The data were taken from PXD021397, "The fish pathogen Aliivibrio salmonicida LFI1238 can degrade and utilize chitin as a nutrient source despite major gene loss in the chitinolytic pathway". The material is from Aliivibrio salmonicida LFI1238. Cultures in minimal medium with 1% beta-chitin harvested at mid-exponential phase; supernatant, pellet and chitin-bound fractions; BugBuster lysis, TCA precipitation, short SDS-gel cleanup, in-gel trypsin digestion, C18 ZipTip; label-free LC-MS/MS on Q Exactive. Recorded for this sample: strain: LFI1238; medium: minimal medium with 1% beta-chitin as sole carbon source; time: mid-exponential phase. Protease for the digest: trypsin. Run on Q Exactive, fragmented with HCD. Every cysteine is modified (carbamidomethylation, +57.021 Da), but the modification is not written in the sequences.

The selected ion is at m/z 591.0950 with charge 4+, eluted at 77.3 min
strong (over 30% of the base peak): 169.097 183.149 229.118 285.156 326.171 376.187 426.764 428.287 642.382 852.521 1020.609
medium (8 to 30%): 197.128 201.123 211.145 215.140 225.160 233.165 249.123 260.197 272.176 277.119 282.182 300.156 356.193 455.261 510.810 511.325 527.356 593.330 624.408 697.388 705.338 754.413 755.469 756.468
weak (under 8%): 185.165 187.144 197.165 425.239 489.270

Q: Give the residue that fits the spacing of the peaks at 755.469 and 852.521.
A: The residue mass of proline (P) is 97.053, which matches the gap of 97.052.

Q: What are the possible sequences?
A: GVQAVLDAVVEFLPAPIDVPAIK
How sure: 90%
Other possibilities: none in contention

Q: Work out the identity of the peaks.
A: y2 at 260.197; y4 at 428.287; y5 at 527.356; y6 at 642.382; y7 at 755.469; y8 at 852.521; y8^2 at 426.764; y10 at 1020.609; y10^2 at 510.810; b3 at 285.156; b4 at 356.193; b5 at 455.261; b8 at 754.413; internal PA at 169.097; internal LP-CO at 183.149; internal VP at 197.128; internal LD-CO at 201.123; internal LP at 211.145; internal LD at 229.118; internal EF-CO at 249.123; internal EF at 277.119; internal LPA at 282.182; internal LDA at 300.156; internal PID at 326.171; internal VEF at 376.187; internal PIDV at 425.239; internal VEFL at 489.270; internal PAPIDV at 593.330

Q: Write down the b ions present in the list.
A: b3, b4, b5 and b8.